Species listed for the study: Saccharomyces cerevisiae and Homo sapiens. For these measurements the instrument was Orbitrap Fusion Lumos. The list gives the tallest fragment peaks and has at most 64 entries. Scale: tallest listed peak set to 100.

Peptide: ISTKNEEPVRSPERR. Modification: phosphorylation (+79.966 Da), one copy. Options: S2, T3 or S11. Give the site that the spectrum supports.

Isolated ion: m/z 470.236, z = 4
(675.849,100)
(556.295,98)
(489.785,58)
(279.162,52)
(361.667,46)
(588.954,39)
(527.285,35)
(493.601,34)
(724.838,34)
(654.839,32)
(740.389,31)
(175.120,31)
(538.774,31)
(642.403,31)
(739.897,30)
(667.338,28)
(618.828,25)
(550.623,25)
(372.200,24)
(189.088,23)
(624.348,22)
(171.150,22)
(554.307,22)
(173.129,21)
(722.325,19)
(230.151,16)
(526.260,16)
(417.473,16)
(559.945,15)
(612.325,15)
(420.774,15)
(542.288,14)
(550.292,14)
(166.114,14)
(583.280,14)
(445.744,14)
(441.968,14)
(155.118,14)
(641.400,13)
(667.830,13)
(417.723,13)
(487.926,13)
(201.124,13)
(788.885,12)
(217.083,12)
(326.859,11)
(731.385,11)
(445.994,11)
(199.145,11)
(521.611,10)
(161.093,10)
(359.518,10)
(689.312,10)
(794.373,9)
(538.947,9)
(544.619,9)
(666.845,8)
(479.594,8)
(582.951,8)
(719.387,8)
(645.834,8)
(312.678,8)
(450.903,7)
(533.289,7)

Looking at y12+++ at 526.260, y8++ at 538.774 and y11++ at 724.838, the match is with S11, not with T3. Take y12+++ at 526.260, y8++ at 538.774 and y11++ at 724.838: this evidence fits S11 and not S2. The peptide is ISTKNEEPVRS(ph)PERR; the site is S11.

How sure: almost certain
Identified fragments: y1 = 175.12; y2++ = 166.11; y4++ = 279.16; y8++ = 538.77; y8+++ = 359.52; y11++ = 724.84; y12++ = 788.89; y12+++ = 526.26; y13+++ = 559.95; y14+++ = 588.95; y14++++ = 441.97; b2 = 201.12; y8-H3PO4++ = 489.79; y9-H3PO4++ = 554.31; y10-H3PO4++ = 618.83; y11-H3PO4++ = 675.85; y12-H3PO4++ = 739.90; b5-NH3 = 527.29; b11-H3PO4++ = 612.33; a2 = 173.13; precursor-H3PO4++++ = 445.74; internal ST-CO = 161.09; internal ST = 189.09; internal TK = 230.15; precursor-H3PO4++++ 13C = 445.99; y12-H3PO4++ 13C = 740.39